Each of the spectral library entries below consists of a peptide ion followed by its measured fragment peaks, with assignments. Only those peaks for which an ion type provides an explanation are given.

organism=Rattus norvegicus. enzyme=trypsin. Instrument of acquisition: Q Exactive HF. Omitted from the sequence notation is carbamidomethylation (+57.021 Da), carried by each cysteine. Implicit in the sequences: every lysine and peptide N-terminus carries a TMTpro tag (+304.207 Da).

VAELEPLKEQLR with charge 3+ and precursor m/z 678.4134
```text
158.092: 16 (y1-NH3)
175.119: 101 (y1)
271.175: 13 (y2-NH3)
288.201: 16 (y2)
305.214: 79 (cleaved tag)
376.288: 48 (a1)
404.283: 115 (b1)
416.261: 55 (y3)
475.320: 51 (b2)
545.304: 34 (y4)
576.367: 13 (a3)
585.862: 12 (y7-NH3(2+))
604.362: 146 (b3)
643.446: 12 (internal-PLK)
717.447: 92 (b4)
772.488: 15 (internal-EPLK)
818.495: 20 (a5)
846.489: 175 (b5)
900.546: 12 (internal-PLKEQ)
977.607: 25 (y5)
1056.624: 14 (b7)
1090.692: 17 (y6)
1170.718: 34 (y7-NH3)
1187.743: 482 (y7)
1299.766: 16 (y8-NH3)
1316.786: 117 (y8)
1429.871: 117 (y9)
1488.929: 25 (b8)
1558.913: 78 (y10)
1617.971: 34 (b9)
1629.948: 250 (y11)
1746.027: 28 (b10)
2033.224: 999 (precursor)
```
Chance of being right: 0.99